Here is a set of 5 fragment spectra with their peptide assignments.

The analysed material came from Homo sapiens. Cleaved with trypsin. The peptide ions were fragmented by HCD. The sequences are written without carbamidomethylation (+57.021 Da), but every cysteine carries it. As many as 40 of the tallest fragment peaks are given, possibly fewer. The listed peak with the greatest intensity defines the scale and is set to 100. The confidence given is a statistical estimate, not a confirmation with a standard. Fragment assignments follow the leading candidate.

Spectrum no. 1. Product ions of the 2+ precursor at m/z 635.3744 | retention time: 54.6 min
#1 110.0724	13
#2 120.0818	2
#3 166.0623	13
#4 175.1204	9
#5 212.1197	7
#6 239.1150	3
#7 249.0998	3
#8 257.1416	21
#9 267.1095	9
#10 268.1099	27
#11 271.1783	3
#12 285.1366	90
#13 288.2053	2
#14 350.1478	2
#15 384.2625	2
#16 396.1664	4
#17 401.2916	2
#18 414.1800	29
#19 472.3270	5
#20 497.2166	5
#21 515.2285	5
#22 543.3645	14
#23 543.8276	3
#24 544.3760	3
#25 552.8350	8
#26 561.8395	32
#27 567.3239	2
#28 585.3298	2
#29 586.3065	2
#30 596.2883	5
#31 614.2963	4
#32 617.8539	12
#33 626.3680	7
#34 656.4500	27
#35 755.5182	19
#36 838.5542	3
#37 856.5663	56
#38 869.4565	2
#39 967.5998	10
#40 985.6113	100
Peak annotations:
m/z 175.12: y1
m/z 288.21: y2
m/z 401.29: y3
m/z 472.33: y4
m/z 543.36: y5
m/z 656.45: y6
m/z 755.52: y7
m/z 856.57: y8
m/z 985.61: y9
m/z 561.84: y10²⁺
m/z 285.14: b2
m/z 414.18: b3
m/z 515.23: b4
m/z 614.30: b5
m/z 869.46: b8
m/z 271.18: y2-NH3
m/z 384.26: y3-NH3
m/z 838.55: y8-H2O
m/z 967.60: y9-H2O
m/z 552.84: y10-H2O²⁺
m/z 396.17: b3-H2O
m/z 497.22: b4-H2O
m/z 596.29: b5-H2O
m/z 257.14: a2
m/z 586.31: a5
m/z 626.37: parent-H2O²⁺
m/z 239.12: HE-CO internal
m/z 249.10: HE-H2O internal
m/z 267.11: HE internal
m/z 110.07: Imm-H
m/z 120.08: Imm-F
Best candidate: FHETVIAALLR (confident)
Modified residues: none; Chemical formula: C59H96N16O15; Error: +8.0 ppm; Share of listed intensity explained: 88%; Protein match: Ran-binding protein 6 (RANBP6, O60518)

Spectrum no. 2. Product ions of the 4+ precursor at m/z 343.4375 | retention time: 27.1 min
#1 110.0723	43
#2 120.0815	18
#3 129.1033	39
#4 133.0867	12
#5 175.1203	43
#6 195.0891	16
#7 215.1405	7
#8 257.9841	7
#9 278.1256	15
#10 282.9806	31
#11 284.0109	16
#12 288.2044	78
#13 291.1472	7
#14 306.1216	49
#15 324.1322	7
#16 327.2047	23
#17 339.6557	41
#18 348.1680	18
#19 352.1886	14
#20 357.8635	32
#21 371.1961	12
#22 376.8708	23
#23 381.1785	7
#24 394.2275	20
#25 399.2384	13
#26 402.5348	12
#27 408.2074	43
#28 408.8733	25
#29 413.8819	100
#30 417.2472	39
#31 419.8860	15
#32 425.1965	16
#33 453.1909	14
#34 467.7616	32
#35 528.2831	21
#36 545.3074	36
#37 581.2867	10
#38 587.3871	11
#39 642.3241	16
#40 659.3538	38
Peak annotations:
m/z 175.12: y1
m/z 288.20: y2
m/z 417.25: y3
m/z 545.31: y4
m/z 659.35: y5
m/z 394.23: y6²⁺
m/z 467.76: y7²⁺
m/z 357.86: y8³⁺
m/z 376.87: y9³⁺
m/z 419.89: y10³⁺
m/z 399.24: y3-H2O
m/z 528.28: y4-NH3
m/z 642.32: y5-NH3
m/z 215.14: a2
m/z 195.09: GH internal
m/z 306.12: EGH-H2O internal
m/z 324.13: EGH internal
m/z 371.20: QEL internal
m/z 110.07: Imm-H
m/z 120.08: Imm-F
Best candidate: LEGHFKNQELR (confident)
Modified residues: none; Chemical formula: C60H95N19O18; Error: +7.8 ppm; Share of listed intensity explained: 55%; Protein match: Ran-binding protein 6 (RANBP6, O60518)

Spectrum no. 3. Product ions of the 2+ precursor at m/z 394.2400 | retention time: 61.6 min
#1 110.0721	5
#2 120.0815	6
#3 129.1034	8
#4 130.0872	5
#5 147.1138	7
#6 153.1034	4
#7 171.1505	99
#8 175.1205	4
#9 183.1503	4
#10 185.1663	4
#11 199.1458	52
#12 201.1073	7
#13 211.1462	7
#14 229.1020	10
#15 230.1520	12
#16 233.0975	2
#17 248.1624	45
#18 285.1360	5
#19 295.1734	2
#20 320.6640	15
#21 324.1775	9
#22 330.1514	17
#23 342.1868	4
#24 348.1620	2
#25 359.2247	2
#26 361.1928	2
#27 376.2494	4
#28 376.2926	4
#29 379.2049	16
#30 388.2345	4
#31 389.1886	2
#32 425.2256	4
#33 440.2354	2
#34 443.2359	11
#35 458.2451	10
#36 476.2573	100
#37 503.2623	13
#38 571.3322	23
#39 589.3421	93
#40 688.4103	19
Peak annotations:
m/z 147.11: y1
m/z 248.16: y2
m/z 379.20: y3
m/z 476.26: y4
m/z 589.34: y5
m/z 295.17: y5²⁺
m/z 688.41: y6
m/z 199.15: b2
m/z 129.10: y1-H2O
m/z 130.09: y1-NH3
m/z 230.15: y2-H2O
m/z 361.19: y3-H2O
m/z 458.25: y4-H2O
m/z 571.33: y5-H2O
m/z 171.15: a2
m/z 183.15: LP-CO internal
m/z 201.11: PM-CO internal
m/z 211.15: LP internal
m/z 229.10: PM internal
m/z 233.10: MT internal
m/z 330.15: PMT internal
m/z 342.19: LPM internal
m/z 443.24: LPMT internal
Best candidate: VVLPMTK (probable)
Modified residues: none; Chemical formula: C36H66N8O9S; Error: -2.4 ppm; Share of listed intensity explained: 86%; Protein match: Ran-binding protein 6 (RANBP6, O60518)

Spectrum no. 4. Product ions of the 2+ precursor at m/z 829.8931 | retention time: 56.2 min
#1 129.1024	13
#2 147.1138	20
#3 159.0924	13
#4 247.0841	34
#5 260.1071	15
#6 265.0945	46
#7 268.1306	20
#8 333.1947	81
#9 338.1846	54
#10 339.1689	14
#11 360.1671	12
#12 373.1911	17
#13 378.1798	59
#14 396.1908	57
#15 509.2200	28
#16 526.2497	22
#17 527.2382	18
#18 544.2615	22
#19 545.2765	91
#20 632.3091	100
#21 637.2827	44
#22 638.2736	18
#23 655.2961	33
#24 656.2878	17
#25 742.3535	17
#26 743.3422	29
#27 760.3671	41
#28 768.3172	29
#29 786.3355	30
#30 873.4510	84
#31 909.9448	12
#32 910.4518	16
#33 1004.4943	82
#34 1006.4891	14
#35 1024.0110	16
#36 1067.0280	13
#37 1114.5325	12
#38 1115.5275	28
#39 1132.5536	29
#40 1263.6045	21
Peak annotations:
m/z 147.11: y1
m/z 333.19: y2
m/z 545.28: y4
m/z 632.31: y5
m/z 760.37: y6
m/z 873.45: y7
m/z 1004.49: y8
m/z 1132.55: y9
m/z 1263.60: y10
m/z 396.19: b3
m/z 655.30: b5
m/z 786.34: b6
m/z 129.10: y1-H2O
m/z 742.35: y6-H2O
m/z 743.34: y6-NH3
m/z 1115.53: y9-NH3
m/z 265.09: b2-H2O
m/z 378.18: b3-H2O
m/z 509.22: b4-H2O
m/z 637.28: b5-H2O
m/z 768.32: b6-H2O
m/z 260.11: MQ internal
m/z 373.19: IMQ internal
m/z 526.25: H(+15.99)IMQ internal
m/z 159.09: Imm-W
Best candidate: EH(+15.99)IMQMLQSPDWK (confident)
Modified residues: oxidation on H2; Chemical formula: C72H111N19O22S2; Error: +7.5 ppm; Share of listed intensity explained: 78%; Protein match: Ran-binding protein 6 (RANBP6, O60518)

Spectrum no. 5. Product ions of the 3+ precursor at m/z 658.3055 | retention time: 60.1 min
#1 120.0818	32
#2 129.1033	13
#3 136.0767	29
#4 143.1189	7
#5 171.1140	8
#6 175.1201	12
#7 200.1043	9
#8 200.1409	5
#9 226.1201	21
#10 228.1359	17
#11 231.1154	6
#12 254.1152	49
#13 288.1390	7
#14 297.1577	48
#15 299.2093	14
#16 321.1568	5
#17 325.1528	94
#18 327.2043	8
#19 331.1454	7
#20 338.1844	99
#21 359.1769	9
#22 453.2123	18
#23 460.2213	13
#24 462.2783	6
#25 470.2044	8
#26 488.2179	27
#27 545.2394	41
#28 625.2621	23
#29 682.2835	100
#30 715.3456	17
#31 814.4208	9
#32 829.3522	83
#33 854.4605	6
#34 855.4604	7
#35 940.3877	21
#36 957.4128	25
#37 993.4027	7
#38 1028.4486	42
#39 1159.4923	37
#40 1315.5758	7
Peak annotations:
m/z 175.12: y1
m/z 338.18: y2
m/z 453.21: y3
m/z 625.26: y5
m/z 682.28: y6
m/z 829.35: y7
m/z 957.41: y8
m/z 1028.45: y9
m/z 1159.49: y10
m/z 1315.58: y12
m/z 254.12: b3
m/z 325.15: b4
m/z 488.22: b5
m/z 545.24: b6
m/z 715.35: b8
m/z 814.42: b9
m/z 321.16: y2-NH3
m/z 940.39: y8-NH3
m/z 470.20: b5-H2O
m/z 226.12: a3
m/z 297.16: a4
m/z 460.22: a5
m/z 143.12: GL-CO internal
m/z 171.11: GL internal
m/z 200.10: AQ internal
m/z 228.14: GLG internal
m/z 231.12: VM internal
m/z 288.14: GVM internal
m/z 327.20: GLGV internal
m/z 331.15: MAQ internal
m/z 359.18: GVMA internal
m/z 120.08: Imm-F
m/z 136.08: Imm-Y
Best candidate: (-17.03)-QAAAYGLGVMAQFGGDDYR (confident)
Modified residues: cyclisation to pyroglutamate on the N-terminus; Chemical formula: C87H125N23O28S; Error: +8.2 ppm; Share of listed intensity explained: 94%; Protein match: Ran-binding protein 6 (RANBP6, O60518)